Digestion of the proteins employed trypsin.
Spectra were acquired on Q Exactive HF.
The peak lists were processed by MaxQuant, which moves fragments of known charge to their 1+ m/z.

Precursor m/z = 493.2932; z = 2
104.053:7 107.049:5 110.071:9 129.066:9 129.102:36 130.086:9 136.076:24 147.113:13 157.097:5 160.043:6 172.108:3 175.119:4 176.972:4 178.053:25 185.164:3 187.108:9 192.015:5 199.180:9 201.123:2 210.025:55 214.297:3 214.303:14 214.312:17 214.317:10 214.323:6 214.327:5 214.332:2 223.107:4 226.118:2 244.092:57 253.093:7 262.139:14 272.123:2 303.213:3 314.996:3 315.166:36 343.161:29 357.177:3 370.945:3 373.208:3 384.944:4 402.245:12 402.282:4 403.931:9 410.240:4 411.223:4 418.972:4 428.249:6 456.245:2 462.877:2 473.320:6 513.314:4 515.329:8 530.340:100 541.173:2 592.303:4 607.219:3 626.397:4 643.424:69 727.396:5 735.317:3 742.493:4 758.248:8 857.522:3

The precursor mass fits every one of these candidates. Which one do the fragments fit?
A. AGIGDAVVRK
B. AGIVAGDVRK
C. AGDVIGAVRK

C.

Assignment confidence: 99%
Peak assignments: 129.066: b2, 129.102: y1-H2O, 130.086: y1-NH3, 147.113: y1, 244.092: b3, 272.123: internal-GDV, 303.213: y2, 315.166: a4, 343.161: b4, 402.282: y3, 428.249: a5, 456.245: b5, 473.320: y4, 513.314: y5-NH3, 530.340: y5, 626.397: y6-NH3, 643.424: y6, 742.493: y7, 857.522: y8